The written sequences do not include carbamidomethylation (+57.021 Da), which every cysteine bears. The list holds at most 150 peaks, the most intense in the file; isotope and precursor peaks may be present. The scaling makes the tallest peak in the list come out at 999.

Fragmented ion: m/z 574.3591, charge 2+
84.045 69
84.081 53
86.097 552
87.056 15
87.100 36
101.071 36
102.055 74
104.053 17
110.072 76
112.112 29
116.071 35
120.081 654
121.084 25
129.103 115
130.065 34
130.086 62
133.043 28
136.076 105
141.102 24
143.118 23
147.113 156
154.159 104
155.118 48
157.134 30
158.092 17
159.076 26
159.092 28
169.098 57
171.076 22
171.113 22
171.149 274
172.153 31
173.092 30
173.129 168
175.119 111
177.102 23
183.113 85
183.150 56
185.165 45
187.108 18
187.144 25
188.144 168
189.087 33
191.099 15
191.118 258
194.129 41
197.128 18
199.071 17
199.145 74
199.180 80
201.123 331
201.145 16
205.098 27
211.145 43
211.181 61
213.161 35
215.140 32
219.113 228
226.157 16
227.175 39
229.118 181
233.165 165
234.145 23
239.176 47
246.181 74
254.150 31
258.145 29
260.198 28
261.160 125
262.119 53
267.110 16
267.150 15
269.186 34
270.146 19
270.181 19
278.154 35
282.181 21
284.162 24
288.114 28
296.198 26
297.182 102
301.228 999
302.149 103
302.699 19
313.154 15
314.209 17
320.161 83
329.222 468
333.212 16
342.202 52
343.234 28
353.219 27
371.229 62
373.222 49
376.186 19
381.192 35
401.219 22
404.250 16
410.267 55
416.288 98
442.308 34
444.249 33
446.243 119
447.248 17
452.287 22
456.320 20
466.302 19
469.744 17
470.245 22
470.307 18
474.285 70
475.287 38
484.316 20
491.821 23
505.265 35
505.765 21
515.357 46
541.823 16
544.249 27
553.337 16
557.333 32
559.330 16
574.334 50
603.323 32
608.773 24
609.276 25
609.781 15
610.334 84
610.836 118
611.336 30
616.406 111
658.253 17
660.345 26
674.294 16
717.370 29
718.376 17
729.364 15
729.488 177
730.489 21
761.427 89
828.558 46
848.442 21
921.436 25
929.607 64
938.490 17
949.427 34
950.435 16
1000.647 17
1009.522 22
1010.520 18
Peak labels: 120.081: Imm-F; 86.097: Imm-L/I; 191.118: a2; 219.113: b2; 729.488: y7; 147.113: y1; 129.103: y1-H2O; 616.406: y6; 302.149: b3-H2O; 416.288: y4; 320.161: b3; 246.181: y2; 929.607: y9; 130.086: y1-NH3; 371.229: int. LTVG; 84.081: Imm-K-NH3; 828.558: y8; 515.357: y5; 87.100: Imm-L/I isotope; 258.145: int. TVG; 296.198: int. TVL-H2O; 121.084: Imm-F isotope; 491.821: y10-H2O^2+; 401.219: b4-H2O; 730.489: y7 isotope; 270.181: int. VGI; 1000.647: y10; 314.209: int. TVL
Candidates, best first:
#1 FATVLTVGIVK (confidence 99%)
Precursor error: +2.1 ppm | Bonds covered: 9 of 10

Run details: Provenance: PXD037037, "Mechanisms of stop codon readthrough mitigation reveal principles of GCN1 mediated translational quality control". The study covers Caenorhabditis elegans and Homo sapiens. Peptides were produced with trypsin as the protease. MS2 spectra: HCD, acquired on Q Exactive HF.